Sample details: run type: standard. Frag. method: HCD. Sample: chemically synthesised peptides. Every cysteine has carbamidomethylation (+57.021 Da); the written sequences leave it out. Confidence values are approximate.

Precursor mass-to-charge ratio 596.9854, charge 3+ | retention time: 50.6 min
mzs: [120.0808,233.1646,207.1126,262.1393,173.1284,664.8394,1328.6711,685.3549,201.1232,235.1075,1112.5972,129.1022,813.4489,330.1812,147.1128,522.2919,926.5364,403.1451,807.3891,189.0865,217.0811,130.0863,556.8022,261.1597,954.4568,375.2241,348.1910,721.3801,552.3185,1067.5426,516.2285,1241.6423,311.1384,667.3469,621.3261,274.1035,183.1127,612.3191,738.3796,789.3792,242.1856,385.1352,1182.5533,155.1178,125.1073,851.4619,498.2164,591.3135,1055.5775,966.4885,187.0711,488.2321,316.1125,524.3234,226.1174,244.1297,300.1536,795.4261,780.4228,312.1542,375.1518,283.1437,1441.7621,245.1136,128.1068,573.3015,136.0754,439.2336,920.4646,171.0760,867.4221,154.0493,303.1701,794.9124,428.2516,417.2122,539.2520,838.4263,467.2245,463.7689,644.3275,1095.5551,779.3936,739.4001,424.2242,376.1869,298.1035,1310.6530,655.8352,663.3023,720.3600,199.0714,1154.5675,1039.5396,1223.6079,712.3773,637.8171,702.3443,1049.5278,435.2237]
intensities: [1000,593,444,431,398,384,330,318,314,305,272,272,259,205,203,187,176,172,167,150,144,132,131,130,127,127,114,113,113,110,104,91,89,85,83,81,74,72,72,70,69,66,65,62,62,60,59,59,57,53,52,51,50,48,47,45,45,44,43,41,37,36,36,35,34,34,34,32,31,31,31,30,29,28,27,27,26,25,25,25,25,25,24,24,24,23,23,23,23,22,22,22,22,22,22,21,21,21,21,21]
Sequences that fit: {"LSFISEGEIKYFIDK": "99%"}
Modifications: none
Precursor neutral mass: 1787.934 Da
Assignments: 120.08 [immonium F], 233.16 [internal FI-CO], 207.11 [internal SF-CO], 262.14 [y2], 173.13 [a2], 664.84 [y11++], 1328.67 [y11], 685.35 [y5], 201.12 [b2], 235.11 [internal SF], 1112.60 [y9], 129.10 [y1-H2O], 813.45 [y6], 330.18 [b3-H2O], 147.11 [y1], 522.29 [y4], 926.54 [y7], 403.15 [internal SEGE], 189.09 [internal SE-CO], 217.08 [internal SE], 130.09 [y1-NH3], 556.80 [y9++], 261.16 [internal FI], 375.22 [y3], 348.19 [b3], 721.38 [y12++], 552.32 [internal IKYF], 1241.64 [y10], 311.14 [internal YF], 667.35 [y5-H2O], 621.33 [y10++], 274.10 [internal SEG], 183.11 [b2-H2O], 612.32 [y10-H2O++], 242.19 [internal IK], 591.31 [parent-NH3+++], 1055.58 [y8], 187.07 [internal EG], 316.11 [internal EGE], 244.13 [y2-H2O], 300.15 [internal GEI], 283.14 [internal YF-CO], 1441.76 [y12], 245.11 [y2-NH3], 136.08 [immonium Y], 439.23 [internal KYF], 794.91 [y13++], 428.25 [internal GEIK], 539.25 [internal YFID], 838.43 [y14++], 463.77 [y7++], 424.22 [internal YFI], 376.19 [internal FID], 298.10 [internal EGE-H2O], 1310.65 [y11-H2O], 655.84 [y11-H2O++], 199.07 [internal SE-H2O], 712.38 [y12-H2O++], 435.22 [internal SFIS]